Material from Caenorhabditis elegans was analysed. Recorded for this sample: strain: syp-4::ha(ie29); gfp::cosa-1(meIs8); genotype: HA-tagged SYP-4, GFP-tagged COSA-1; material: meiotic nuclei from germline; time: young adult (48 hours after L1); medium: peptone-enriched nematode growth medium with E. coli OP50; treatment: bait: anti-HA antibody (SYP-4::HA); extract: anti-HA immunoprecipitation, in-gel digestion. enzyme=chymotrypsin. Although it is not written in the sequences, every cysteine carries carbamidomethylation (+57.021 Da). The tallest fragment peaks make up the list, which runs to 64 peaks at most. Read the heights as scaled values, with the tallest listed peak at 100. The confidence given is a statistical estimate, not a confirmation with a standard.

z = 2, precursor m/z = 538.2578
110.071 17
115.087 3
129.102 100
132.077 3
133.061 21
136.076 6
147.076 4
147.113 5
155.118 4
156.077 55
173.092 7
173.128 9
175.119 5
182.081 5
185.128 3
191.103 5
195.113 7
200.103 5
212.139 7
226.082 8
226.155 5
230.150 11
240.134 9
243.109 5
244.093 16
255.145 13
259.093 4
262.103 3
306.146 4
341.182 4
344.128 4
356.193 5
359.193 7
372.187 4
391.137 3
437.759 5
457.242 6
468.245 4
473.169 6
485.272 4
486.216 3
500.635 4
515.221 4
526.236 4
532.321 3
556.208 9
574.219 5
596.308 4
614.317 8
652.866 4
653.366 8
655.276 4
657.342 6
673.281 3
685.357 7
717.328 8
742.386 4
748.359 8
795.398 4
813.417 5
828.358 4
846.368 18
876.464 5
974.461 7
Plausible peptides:
1. TKEEMTTVH (confident)
Elemental formula: C44H74N12O17S; Calculated monoisotopic mass: 1074.5016 Da; Explained intensity: 30%; Cleavages seen: 7 of 8; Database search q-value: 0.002; Organism: Caenorhabditis elegans; Stretches of unproven order: E4-M5
Ion assignments:
110.071 17 imm H
115.087 3 n/a
129.102 100 n/a
132.077 3 n/a
133.061 21 n/a
136.076 6 n/a
147.076 4 n/a
147.113 5 n/a
155.118 4 n/a
156.077 55 y1
173.092 7 n/a
173.128 9 n/a
175.119 5 n/a
182.081 5 n/a
185.128 3 n/a
191.103 5 n/a
195.113 7 n/a
200.103 5 n/a
212.139 7 b2-H2O
226.082 8 n/a
226.155 5 n/a
230.150 11 b2
240.134 9 n/a
243.109 5 n/a
244.093 16 n/a
255.145 13 y2
259.093 4 n/a
262.103 3 n/a
306.146 4 n/a
341.182 4 b3-H2O
344.128 4 n/a
356.193 5 y3
359.193 7 b3
372.187 4 n/a
391.137 3 n/a
437.759 5 n/a
457.242 6 y4
468.245 4 n/a
473.169 6 n/a
485.272 4 n/a
486.216 3 n/a
500.635 4 n/a
515.221 4 n/a
526.236 4 n/a
532.321 3 n/a
556.208 9 n/a
574.219 5 n/a
596.308 4 n/a
614.317 8 n/a
652.866 4 n/a
653.366 8 n/a
655.276 4 n/a
657.342 6 n/a
673.281 3 n/a
685.357 7 n/a
717.328 8 y6
742.386 4 n/a
748.359 8 n/a
795.398 4 n/a
813.417 5 n/a
828.358 4 y7-H2O
846.368 18 y7
876.464 5 n/a
974.461 7 y8